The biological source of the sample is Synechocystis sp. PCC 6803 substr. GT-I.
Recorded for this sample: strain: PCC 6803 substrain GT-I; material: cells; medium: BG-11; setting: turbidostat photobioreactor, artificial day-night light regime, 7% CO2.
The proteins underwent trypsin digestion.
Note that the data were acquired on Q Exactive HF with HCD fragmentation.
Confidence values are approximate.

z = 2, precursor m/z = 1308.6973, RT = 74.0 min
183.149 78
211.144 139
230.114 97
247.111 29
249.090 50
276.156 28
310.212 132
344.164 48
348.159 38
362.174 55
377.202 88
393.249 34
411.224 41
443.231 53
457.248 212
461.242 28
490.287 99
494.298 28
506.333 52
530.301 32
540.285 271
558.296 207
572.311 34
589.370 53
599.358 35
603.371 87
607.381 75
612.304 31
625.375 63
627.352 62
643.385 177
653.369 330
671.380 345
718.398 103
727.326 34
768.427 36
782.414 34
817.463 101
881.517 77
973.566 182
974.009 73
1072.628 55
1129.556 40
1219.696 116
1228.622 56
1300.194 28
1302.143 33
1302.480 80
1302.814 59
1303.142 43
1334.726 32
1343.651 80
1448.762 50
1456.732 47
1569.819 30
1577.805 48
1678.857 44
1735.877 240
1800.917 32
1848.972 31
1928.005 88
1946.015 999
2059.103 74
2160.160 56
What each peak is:
- y2, 276.156
- y3, 377.202
- y4, 490.287
- y5, 603.371
- y6, 718.398
- y7, 817.463
- y9, 973.566
- y10, 1072.628
- y11, 1219.696
- y12, 1334.726
- y13, 1448.762
- y14, 1577.805
- y15, 1678.857
- y16, 1735.877
- y17, 1848.972
- y18, 1946.015
- y19, 2059.103
- y20, 2160.160
- b2, 211.144
- b3, 310.212
- b4, 457.248
- b5, 558.296
- b6, 671.380
- b7, 768.427
- b8, 881.517
- y18-H2O, 1928.005
- b4-CH4SO, 393.249
- b5-CH4SO, 494.298
- b5-H2O, 540.285
- b6-CH4SO, 607.381
- b6-H2O, 653.369
- a2, 183.149
- a5, 530.301
- a6, 643.385
- prec-NH3 2+, 1300.194
- internal VM(ox), 247.111
- internal M(ox)T, 249.090
- internal M(ox)TL-H2O, 344.164
- internal VM(ox)T, 348.159
- internal M(ox)TL, 362.174
- internal LVM(ox)T, 461.242
Interpretation: PLVM(ox)TLPIGTENDFVGVVDILTEK (0.99)
Explained intensity: 81% | Bonds covered: 20 of 23 | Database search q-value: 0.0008 | Protein: Elongation factor G 1 (fusA, P28371) | Position in protein: 157-180 | Residues whose order the peaks leave open: P1-L2, G16-V17, E23-K24